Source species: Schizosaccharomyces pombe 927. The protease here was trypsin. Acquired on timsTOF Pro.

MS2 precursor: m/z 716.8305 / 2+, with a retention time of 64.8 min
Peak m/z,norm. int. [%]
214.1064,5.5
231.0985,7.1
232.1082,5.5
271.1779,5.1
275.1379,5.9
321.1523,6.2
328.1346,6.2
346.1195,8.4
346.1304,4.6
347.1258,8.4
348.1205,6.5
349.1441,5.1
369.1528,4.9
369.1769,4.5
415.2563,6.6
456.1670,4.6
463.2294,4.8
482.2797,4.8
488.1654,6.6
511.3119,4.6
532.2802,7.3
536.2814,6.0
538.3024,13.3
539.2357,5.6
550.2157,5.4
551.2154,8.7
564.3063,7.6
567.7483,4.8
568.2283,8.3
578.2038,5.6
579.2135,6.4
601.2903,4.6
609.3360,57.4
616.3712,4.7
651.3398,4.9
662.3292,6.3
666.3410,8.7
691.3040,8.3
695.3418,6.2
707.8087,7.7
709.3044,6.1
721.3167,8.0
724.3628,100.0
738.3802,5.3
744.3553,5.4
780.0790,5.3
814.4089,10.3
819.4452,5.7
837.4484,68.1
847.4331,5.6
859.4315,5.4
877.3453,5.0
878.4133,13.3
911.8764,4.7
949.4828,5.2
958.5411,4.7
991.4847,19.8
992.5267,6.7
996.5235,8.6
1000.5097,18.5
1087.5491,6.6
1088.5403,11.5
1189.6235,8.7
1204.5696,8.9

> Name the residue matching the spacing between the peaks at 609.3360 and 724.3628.
The spacing of 115.0268 matches aspartate (D), whose residue mass is 115.0269.

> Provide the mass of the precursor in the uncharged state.
Take the m/z, subtract 1.00728, multiply what remains by 2, and you get 1431.646 Da.

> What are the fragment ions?
y4 538.3024 | y5 609.3360 | y6 724.3628 | y7 837.4484 | y8 1000.5097 | y9 1087.5491 | b2 231.0985 | b6 709.3044 | y2-NH3 271.1779 | y7-H2O 819.4452 | b5-H2O 578.2038

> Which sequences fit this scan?
TEDSYIDASYLR
How sure: 99%

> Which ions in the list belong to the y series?
y4, y5, y6, y7, y8 and y9.

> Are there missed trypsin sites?
None present.

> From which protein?
Paired amphipathic helix protein pst2 (pst2, O13919), residues 1014 to 1025.

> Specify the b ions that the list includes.
b2 and b6.